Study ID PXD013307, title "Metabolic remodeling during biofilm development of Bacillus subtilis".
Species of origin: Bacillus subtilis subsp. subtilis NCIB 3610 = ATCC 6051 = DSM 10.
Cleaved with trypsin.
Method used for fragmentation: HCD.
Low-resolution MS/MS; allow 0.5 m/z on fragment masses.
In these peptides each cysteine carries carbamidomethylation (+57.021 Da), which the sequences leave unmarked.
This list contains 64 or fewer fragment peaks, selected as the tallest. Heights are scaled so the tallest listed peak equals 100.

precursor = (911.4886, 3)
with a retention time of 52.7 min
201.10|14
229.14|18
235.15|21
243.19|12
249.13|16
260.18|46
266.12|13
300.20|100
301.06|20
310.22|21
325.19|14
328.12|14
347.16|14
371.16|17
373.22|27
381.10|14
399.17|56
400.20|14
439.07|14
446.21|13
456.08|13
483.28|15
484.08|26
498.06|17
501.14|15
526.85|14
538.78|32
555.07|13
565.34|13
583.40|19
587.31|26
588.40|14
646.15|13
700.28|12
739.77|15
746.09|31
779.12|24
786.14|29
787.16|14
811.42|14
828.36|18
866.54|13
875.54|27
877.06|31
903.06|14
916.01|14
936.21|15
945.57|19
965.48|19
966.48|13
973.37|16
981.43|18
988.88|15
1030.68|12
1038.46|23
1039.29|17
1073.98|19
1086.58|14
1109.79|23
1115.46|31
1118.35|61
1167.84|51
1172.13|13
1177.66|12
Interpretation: GIEVVCGEHPVSLFDQHQITILIK
ID confidence: 99%
Mods: only the fixed ones | Molecular formula: C123H198N32O36S | Monoisotopic mass: 2731.4367 Da | Share of listed intensity explained: 43% | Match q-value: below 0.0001 | From protein: UDP-N-acetylmuramoylalanine--D-glutamate ligase (murD, Q03522) | Organism: Bacillus subtilis | Precursor neutral mass: 2731.444 Da | Residues whose order the peaks leave open: G1-E3, C6-H9, P10-V11, S12-Q16, H17-I19, T20-I21, I23-K24
Ions assigned: y2 260.18, b3 300.20, a4 371.16, y3 373.22, b4 399.17, b4 M+1 400.20, y8(2+) 483.28, y5 587.31, y19(3+) 746.09, b16-H2O(2+) 875.54, y8 965.48, y8 M+1 966.48, b9 981.43, b19(2+) 1073.98, b20-H2O(2+) or b20-NH3(2+) 1115.46, y19(2+) 1118.35, y20(2+) 1167.84, b11 1177.66